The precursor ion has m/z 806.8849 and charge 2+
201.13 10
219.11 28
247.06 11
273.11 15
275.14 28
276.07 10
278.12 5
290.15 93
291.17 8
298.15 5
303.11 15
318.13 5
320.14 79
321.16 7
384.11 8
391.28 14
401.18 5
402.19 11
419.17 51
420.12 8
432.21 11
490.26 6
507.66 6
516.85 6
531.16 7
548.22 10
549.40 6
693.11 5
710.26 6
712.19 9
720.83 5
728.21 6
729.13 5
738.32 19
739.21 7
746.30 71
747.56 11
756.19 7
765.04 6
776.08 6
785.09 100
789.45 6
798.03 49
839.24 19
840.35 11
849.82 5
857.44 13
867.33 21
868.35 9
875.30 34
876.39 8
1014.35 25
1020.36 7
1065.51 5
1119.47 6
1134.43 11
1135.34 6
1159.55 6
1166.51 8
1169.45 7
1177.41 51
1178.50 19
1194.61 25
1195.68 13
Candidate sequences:
1. TAFVYREPTEEDR (confidence 99%)
Precursor error: +1.5 ppm | Protein's organism: Bacillus subtilis
Peak assignments: 273.11 (y2-NH3) | 290.15 (y2) | 303.11 (b3-NH3) | 320.14 (b3) | 391.28 (a4) | 402.19 (y3-NH3 or b4-NH3) | 419.17 (y3 or b4) | 531.16 (y4-NH3) | 548.22 (y4) | 720.83 (y11++) | 728.21 (y6-H2O) | 738.32 (b6) | 739.21 (b6 13C) | 746.30 (y6) | 747.56 (y12-H2O++) | 798.03 (prec-H2O++) | 867.33 (b7) | 868.35 (b7 13C) | 875.30 (y7) | 876.39 (y7 13C) | 1014.35 (y8-NH3) | 1065.51 (b9) | 1166.51 (a10) | 1194.61 (b10 or y9)

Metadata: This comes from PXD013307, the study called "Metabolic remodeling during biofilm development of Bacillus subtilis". Sample species: Bacillus subtilis subsp. subtilis NCIB 3610 = ATCC 6051 = DSM 10. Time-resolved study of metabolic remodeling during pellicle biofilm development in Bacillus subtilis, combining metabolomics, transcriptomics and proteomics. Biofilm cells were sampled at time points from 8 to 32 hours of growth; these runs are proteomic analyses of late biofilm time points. Experimental condition: strain: NCIB 3610; material: pellicle biofilm cells; time: 28 h. Protein cleavage by trypsin. The method of fragmentation was HCD. Low-resolution MS/MS; allow 0.5 m/z on fragment masses.